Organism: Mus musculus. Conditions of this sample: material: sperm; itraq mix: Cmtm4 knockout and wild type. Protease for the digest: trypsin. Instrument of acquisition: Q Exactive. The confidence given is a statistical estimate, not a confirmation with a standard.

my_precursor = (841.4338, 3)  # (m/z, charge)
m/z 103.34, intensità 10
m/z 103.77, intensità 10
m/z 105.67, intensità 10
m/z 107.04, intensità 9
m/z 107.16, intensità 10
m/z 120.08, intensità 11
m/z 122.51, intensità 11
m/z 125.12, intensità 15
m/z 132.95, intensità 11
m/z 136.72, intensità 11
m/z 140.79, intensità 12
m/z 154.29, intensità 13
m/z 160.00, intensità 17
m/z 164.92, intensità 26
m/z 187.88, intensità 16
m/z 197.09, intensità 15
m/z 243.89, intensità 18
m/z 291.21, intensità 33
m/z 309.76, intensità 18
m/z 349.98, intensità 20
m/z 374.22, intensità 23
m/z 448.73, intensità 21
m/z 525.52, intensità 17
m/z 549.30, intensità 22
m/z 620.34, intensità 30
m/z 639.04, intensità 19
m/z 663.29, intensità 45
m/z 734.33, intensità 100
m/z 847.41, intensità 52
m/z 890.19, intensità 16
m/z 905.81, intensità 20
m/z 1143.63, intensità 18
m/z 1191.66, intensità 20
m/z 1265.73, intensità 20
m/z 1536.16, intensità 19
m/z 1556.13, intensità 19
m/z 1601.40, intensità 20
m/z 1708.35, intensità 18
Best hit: (+144.10)-SAAC(+57.02)EALLEEIATNTAIAEEK(+144.10) [fairly high]
Calculated monoisotopic mass: 2521.2825 Da; Mass error: -1.2 ppm; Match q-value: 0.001; Residues the ladder does not order: S1-A3, C4-E5, L8-I11, A12-I17
Explained peaks: 734.33 b6+, 847.41 b7+, 663.29 b5+, 291.21 y1+, 620.34 y4+, 374.22 b3+, 549.30 y3+, 1191.66 y10+